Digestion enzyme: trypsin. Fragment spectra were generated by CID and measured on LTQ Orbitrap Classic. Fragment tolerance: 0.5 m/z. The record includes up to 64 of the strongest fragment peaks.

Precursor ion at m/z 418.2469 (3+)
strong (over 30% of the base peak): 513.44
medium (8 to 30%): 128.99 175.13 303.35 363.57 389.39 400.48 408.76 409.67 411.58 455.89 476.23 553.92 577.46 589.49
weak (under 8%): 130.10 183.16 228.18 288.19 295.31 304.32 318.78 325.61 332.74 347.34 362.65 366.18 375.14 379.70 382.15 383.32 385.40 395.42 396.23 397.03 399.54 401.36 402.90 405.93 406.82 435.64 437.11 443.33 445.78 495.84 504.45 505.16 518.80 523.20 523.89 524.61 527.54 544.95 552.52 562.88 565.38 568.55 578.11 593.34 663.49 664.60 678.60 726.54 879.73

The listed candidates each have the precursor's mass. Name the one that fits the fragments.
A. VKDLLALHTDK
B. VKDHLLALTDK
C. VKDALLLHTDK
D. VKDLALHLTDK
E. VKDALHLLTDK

Answer: E

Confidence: almost certain
Assigned peaks:
b2+	228.18
y5++	295.31
y6++ or y3+	363.57
b7++	389.39
y7-H2O++	411.58
y8++	455.89
y4+	476.23
y9++	513.44
b5+	527.54
b10++	553.92
y10++	577.46
y5+	589.49
b6+	664.60
y6+	726.54